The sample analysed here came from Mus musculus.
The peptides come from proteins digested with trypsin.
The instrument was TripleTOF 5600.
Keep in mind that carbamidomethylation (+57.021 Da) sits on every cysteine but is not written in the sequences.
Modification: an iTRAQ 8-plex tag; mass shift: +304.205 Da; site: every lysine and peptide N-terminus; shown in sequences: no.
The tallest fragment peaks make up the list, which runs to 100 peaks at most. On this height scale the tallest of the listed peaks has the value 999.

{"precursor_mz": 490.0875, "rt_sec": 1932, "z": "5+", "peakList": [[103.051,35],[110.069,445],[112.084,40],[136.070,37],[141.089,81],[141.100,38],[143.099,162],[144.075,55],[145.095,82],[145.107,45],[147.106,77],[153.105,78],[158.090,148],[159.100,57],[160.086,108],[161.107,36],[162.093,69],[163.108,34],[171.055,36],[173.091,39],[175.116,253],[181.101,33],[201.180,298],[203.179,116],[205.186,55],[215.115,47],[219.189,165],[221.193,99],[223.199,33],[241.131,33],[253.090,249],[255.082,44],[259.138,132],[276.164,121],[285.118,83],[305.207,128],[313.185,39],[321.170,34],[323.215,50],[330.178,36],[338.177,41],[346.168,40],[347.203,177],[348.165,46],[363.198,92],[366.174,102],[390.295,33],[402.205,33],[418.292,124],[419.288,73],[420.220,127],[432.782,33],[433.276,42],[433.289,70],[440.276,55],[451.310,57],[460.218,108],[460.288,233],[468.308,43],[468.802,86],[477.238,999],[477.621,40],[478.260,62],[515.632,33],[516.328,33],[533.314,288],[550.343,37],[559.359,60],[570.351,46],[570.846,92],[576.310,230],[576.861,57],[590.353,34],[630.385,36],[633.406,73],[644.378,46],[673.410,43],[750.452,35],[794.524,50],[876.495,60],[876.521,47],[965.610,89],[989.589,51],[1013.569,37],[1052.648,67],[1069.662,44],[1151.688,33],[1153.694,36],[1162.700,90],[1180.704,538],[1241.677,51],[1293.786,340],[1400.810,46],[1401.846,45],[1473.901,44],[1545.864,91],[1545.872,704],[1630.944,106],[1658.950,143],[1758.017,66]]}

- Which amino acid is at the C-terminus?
  Residue: arginine (R).

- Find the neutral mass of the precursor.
  The neutral mass is 2445.401 Da, from (m/z − 1.00728) × 5.

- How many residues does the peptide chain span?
  Residues: 17.

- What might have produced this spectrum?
  LDKSQIHDIVLVGGSTR
Assignment confidence: 99%

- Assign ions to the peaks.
  110.069 (immonium H) | 158.090 (y1-NH3+) | 175.116 (y1+) | 253.090 (internal-HD) | 259.138 (y2-NH3+) | 276.164 (y2+) | 346.168 (y3-NH3+) | 363.198 (y3+) | 366.174 (internal-IHD) | 390.295 (a1+) | 402.205 (y4-H2O+) | 418.292 (b1+) | 420.220 (y4+) | 460.218 (y5-NH3+) | 477.238 (y5+) | 477.621 (b7+++) | 533.314 (b2+) | 576.310 (y6+) | 965.610 (b3+) | 1052.648 (b4+) | 1162.700 (b5-H2O+) | 1180.704 (b5+) | 1293.786 (b6+) | 1545.872 (b8+) | 1658.950 (b9+) | 1758.017 (b10+)